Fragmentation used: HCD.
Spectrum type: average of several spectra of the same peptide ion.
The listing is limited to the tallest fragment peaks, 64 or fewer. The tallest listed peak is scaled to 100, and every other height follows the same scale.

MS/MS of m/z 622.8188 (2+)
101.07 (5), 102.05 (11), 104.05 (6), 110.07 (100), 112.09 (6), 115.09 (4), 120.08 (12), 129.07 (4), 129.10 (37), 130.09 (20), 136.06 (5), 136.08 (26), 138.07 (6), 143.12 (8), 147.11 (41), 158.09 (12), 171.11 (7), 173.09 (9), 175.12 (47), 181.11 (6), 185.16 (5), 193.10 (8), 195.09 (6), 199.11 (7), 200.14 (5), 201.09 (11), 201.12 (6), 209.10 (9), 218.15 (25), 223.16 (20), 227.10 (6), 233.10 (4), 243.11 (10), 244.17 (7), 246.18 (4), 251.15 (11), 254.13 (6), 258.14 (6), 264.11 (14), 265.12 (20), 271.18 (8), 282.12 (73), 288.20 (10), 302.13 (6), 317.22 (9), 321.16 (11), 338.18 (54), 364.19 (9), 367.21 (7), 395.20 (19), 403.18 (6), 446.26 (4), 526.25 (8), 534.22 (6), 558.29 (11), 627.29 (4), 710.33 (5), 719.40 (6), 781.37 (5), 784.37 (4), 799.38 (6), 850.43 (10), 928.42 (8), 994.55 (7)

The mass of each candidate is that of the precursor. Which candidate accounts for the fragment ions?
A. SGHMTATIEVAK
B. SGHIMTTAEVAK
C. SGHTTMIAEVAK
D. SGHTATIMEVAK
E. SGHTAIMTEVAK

B (SGHIMTTAEVAK).

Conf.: 99%
Fragment matches:
147.11,y1
218.15,y2
317.22,y3
446.26,y4
719.40,y7
850.43,y8
282.12,b3
395.20,b4
526.25,b5
627.29,b6
799.38,b8
928.42,b9
129.10,y1-H2O
130.09,y1-NH3
200.14,y2-H2O
201.12,y2-NH3
264.11,b3-H2O
710.33,b7-H2O
781.37,b8-H2O
254.13,a3
367.21,a4
143.12,int VA-CO
171.11,int VA
173.09,int TA
195.09,int GH
201.09,int AE
223.16,int HI-CO
233.10,int MT
251.15,int HI
302.13,int TAE
403.18,int TTAE
102.05,immonium E
104.05,immonium M
110.07,immonium H